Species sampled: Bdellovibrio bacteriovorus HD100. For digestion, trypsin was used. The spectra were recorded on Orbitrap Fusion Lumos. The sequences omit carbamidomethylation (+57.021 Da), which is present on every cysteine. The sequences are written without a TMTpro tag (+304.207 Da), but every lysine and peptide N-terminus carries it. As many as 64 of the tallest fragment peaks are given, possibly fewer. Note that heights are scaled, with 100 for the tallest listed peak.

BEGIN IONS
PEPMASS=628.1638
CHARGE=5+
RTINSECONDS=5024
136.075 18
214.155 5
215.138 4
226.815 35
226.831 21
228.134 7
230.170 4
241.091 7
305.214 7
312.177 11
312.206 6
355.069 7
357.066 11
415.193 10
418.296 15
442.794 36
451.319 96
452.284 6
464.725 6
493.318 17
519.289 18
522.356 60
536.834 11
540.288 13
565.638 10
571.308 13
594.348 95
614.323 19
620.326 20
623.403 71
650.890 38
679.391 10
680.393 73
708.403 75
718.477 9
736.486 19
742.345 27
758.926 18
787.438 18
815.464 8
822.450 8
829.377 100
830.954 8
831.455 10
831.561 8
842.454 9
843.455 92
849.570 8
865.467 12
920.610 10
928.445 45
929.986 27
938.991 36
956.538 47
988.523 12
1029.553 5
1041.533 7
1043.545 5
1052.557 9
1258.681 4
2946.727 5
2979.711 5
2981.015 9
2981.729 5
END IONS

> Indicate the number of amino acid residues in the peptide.
It has 21 residues.

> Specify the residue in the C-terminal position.
Lysine (K).

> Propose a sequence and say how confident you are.
FKTSDLDTGSSEVQIALLTAK - very high

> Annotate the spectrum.
y1+ 451.319, b5++ 594.348, b7++ 708.403, y3+ 623.403, y2+ 522.356, b6++ 650.890, b12++ 938.991, b2++ 442.794, b12-H2O++ 929.986, y4+ 736.486, b8++ 758.926, b9++ 787.438, b3++ 493.318, b11-H2O++ 865.467, b13++ 988.523, b4++ 536.834, y6+ 920.610, b10++ isotope 831.455, y4-H2O+ 718.477, b14++ 1052.557, y5-H2O+ 831.561, b10++ 830.954, y5+ 849.570, int(VQ) 228.134, whole tag 305.214, y3++ 312.206, b1+ 452.284, b14-H2O++ 1043.545, int(LT) 215.138
Likely co-fragmented peptide: IFDYLVSSDVEHR, 3+, precursor 628.67. Ions: y2+ 312.177, y4+ 540.288, b3+ 680.393, y6+ 742.345, y7+ 829.377, b4+ 843.455, y8+ 928.445, b5+ 956.538, y9+ 1041.533